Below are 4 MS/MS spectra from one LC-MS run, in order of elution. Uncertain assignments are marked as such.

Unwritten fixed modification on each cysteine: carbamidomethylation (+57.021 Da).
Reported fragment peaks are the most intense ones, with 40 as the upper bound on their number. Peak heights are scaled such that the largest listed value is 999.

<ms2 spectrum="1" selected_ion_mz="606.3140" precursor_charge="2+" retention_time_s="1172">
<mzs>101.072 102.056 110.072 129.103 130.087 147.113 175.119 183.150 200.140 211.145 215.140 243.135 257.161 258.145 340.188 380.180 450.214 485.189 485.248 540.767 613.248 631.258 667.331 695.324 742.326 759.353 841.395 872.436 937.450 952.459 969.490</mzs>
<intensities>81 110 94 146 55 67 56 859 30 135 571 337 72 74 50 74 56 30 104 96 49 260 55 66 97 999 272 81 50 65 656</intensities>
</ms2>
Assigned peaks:
- 147.113: y1
- 872.436: y7
- 969.490: y8
- 485.248: y8^2+
- 243.135: b2
- 340.188: b3
- 937.450: b8
- 129.103: y1-H2O
- 130.087: y1-NH3
- 257.161: y2-H2O
- 258.145: y2-NH3
- 952.459: y8-NH3
- 540.767: y9-H2O^2+
- 215.140: a2
- 695.324: internal PAM[Oxidation]EHL
- 101.072: imm. Q
- 102.056: imm. E
- 110.072: imm. H
Top hit: LEPAM[Oxidation]EHLQK
Confidence: 35%
Not ruled out: n/a

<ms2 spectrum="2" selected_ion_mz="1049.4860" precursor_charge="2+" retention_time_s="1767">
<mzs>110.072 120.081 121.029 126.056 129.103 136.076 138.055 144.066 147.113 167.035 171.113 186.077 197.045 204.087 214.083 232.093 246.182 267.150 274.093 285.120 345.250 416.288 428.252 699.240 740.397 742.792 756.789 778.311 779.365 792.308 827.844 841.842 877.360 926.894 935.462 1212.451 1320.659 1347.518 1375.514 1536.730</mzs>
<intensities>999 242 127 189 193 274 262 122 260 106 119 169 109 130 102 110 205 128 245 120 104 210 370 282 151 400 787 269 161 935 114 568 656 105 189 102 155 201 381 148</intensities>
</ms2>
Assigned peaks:
- 147.113: y1
- 246.182: y2
- 345.250: y3
- 416.288: y4
- 1320.659: y12
- 1536.730: y14
- 232.093: b3
- 778.311: b8
- 1212.451: b12
- 1375.514: b13
- 756.789: b14^2+
- 792.308: b15^2+
- 841.842: b16^2+
- 877.360: b17^2+
- 926.894: b18^2+
- 129.103: y1-H2O
- 214.083: b3-H2O
- 285.120: b4-H2O
- 1347.518: a13
- 171.113: internal AV
- 110.072: imm. H
- 136.076: imm. Y
Top hit: SGSACVDTPEEGYHAVAVVK, carrying a sodium ion in place of a proton (+21.982 Da) at an undetermined site
Confidence: 90%
Not ruled out: n/a
Species: Equus caballus

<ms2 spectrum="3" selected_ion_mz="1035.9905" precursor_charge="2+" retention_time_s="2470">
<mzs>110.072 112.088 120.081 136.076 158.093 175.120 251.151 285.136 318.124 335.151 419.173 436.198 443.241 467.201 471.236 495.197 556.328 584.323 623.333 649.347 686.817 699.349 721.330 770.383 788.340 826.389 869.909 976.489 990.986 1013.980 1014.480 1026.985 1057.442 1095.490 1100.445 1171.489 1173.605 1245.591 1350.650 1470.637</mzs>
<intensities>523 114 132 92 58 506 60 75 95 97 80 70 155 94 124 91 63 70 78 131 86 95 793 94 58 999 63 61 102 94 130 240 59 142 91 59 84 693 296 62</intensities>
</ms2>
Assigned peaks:
- 175.120: y1
- 335.151: y2
- 436.198: y3
- 826.389: y7
- 1095.490: y10
- 1350.650: y13
- 471.236: b4
- 584.323: b5
- 721.330: b6
- 976.489: b9
- 1245.591: b12
- 158.093: y1-NH3
- 318.124: y2-NH3
- 419.173: y3-NH3
- 1470.637: y14-NH3
- 443.241: a4
- 556.328: a5
- 1026.985: precursor-H2O^2+
- 251.151: internal HL
- 285.136: internal FH
- 110.072: imm. H
- 112.088: imm. R-NH3
- 120.081: imm. F
- 136.076: imm. Y
Top hit: VSFHLDALAPGDGGLYTCR with a sodium ion in place of a proton (+21.982 Da); the site is not settled
Confidence: 40%
Not ruled out: n/a

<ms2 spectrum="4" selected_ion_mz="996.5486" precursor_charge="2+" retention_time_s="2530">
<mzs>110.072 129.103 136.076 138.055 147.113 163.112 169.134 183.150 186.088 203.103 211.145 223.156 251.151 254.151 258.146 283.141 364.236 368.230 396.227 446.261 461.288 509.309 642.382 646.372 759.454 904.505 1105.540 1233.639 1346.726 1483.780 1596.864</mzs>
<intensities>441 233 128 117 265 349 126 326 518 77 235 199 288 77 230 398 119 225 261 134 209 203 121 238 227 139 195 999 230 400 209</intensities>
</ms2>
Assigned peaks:
- 147.113: y1
- 446.261: y4
- 642.382: y6
- 1233.639: y11
- 1346.726: y12
- 1483.780: y13
- 1596.864: y14
- 186.088: b2
- 283.141: b3
- 396.227: b4
- 509.309: b5
- 646.372: b6
- 759.454: b7
- 129.103: y1-H2O
- 258.146: y2-H2O
- 368.230: a4
- 183.150: internal PI-CO
- 211.145: internal PI
- 223.156: internal LH-CO
- 251.151: internal LH
- 364.236: internal ILH
- 461.288: internal PILH
- 110.072: imm. H
Top hit: ANPILHIPEELTPVAVEK and a sodium ion in place of a proton (+21.982 Da), position not fixed by the fragments
Confidence: 90%
Not ruled out: n/a
Species: Equus caballus

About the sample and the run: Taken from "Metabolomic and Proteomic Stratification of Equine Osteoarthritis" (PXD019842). Species of origin: Equus caballus. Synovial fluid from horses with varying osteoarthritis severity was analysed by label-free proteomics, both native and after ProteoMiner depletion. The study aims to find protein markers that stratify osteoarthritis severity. Sample details: material: synovial fluid; extract: native (no depletion). Protease used: trypsin. Measured on Q Exactive.